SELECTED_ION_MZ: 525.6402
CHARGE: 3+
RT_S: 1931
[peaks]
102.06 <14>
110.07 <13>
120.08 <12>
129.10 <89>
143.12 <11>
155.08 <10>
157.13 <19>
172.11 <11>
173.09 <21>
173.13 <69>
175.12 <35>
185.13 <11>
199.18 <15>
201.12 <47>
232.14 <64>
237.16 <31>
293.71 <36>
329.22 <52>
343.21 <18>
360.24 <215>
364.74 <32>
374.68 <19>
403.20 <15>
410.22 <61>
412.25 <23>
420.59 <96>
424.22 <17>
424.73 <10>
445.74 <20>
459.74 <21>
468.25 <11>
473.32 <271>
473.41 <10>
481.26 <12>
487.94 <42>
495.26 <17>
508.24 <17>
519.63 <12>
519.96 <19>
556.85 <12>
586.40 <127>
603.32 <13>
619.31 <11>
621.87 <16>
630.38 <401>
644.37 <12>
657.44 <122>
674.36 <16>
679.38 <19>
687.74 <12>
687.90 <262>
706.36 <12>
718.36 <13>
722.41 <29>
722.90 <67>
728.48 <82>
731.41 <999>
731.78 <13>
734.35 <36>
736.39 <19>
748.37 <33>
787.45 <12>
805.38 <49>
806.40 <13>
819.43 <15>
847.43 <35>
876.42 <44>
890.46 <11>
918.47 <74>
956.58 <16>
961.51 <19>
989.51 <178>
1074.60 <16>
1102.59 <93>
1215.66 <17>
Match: ISDFREVAALIKGR (prob. 0.99)
PTMs: none
Molecular formula: C70H119N21O20
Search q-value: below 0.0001
From protein: 3-isopropylmalate dehydratase large subunit (leuC, B2UPW8)
Precursor neutral mass: 1573.899 Da
Peak annotations: y1 = 175.12 | y2 = 232.14 | y3 = 360.24 | y4 = 473.32 | y4++ = 237.16 | y5 = 586.40 | y5++ = 293.71 | y6 = 657.44 | y6++ = 329.22 | y7 = 728.48 | y7++ = 364.74 | y9 = 956.58 | y10++ = 556.85 | y11++ = 630.38 | y11+++ = 420.59 | y12++ = 687.90 | y13++ = 731.41 | y13+++ = 487.94 | b2 = 201.12 | b5 = 619.31 | b6 = 748.37 | b6++ = 374.68 | b7 = 847.43 | b7++ = 424.22 | b8 = 918.47 | b8++ = 459.74 | b9 = 989.51 | b9++ = 495.26 | b10 = 1102.59 | b11 = 1215.66 | y3-NH3 = 343.21 | y3-NH3++ = 172.11 | y11-NH3++ = 621.87 | y12-NH3++ = 679.38 | y13-H2O++ = 722.41 | y13-NH3++ = 722.90 | a2 = 173.13 | a9 = 961.51 | a10 = 1074.60 | p-H2O+++ = 519.63 | p-NH3+++ = 519.96 | internal AL-CO = 157.13 | internal AL = 185.13 | E immonium = 102.06 | F immonium = 120.08

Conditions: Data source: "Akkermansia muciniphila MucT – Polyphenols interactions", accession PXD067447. Sampled organism(s): Akkermansia muciniphila ATCC BAA-835. Protein cleavage by trypsin. Acquired on Orbitrap Exploris 480 with HCD.